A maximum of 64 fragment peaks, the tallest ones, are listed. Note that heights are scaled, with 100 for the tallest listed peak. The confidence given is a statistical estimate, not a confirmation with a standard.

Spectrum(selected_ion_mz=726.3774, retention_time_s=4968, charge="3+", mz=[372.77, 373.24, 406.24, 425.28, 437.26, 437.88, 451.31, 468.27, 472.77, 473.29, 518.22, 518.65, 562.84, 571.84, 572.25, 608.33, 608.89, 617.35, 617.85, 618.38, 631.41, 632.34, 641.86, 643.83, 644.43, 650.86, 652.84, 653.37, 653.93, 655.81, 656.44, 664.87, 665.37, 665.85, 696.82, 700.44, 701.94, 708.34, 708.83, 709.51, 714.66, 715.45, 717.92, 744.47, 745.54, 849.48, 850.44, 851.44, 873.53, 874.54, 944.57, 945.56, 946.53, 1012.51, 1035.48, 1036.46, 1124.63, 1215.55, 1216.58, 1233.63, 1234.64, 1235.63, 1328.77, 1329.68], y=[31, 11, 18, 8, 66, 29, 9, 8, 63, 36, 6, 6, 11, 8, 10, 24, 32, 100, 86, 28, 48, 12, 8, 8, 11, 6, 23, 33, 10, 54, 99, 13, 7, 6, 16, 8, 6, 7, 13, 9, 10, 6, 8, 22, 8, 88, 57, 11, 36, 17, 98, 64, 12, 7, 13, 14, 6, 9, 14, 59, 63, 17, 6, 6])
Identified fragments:
y7	849.48
y7++	425.28
y8 +W	1035.48
y8++	518.22
y10 +PT	1233.63
y10++	617.35
y11++ +A	652.84
b1 +[TMTpro]-T	406.24
b4 +PGA	631.41
b5 +I	744.47
b6 +E	873.53
b7 +A	944.57
b9++ +PT	572.25
b10 +W	1328.77
b10++	664.87
y10-NH3	1216.58
y10-H2O++	608.33
y11-H2O++	643.83
y12-H2O++	708.34
b9-H2O	1124.63
b9-H2O++	562.84
b10-H2O++	655.81
b4 13C	632.34
b5 13C	745.54
y7 13C	850.44
b6 13C	874.54
b7 13C	945.56
b10 13C	1329.68
Candidate: [TMTpro]-TPGAIEAPTWPEEFATR (90%)
Modifications: a TMTpro tag on the N-terminus
Molecular formula: C93[13C]7H150N22[15N]2O30
Theoretical neutral mass: 2176.1125 Da
Explained intensity: 51%
Precursor neutral mass: 2176.110 Da

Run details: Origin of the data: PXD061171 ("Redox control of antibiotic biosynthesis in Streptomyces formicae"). The biological source of the sample is Streptomyces formicae. Sample details: material: whole-cell biomass; medium: SFM agar; time: 5 days growth. Protease: trypsin. The mass spectrometer used was Orbitrap Eclipse, with CID as the fragmentation method. MS2 resolution: low (0.5 m/z tolerance).